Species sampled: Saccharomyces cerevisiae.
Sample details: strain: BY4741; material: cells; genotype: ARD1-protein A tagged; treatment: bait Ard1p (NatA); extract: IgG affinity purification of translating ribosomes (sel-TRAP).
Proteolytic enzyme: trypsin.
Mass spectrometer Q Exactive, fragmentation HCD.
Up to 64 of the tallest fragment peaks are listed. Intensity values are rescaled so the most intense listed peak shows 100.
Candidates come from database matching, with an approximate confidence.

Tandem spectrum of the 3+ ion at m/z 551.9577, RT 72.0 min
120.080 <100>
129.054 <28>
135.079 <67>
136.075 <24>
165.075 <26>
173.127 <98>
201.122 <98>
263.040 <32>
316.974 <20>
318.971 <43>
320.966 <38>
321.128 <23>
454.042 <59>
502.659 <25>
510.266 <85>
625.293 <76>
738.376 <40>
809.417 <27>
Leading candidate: SIANAFQIAIDTYAR 90%
Elemental formula: C74H116N20O23 | Monoisotopic mass: 1652.8522 Da | Neutral mass: 1652.851 Da | Residues the ladder does not order: S1-I2, A3-I8, T12-R15
Assignments:
imm(F): 120.08
imm(Y): 136.08
a(2): 173.13
b(2): 201.12
y(4): 510.27
y(5): 625.29
y(6): 738.38
y(7): 809.42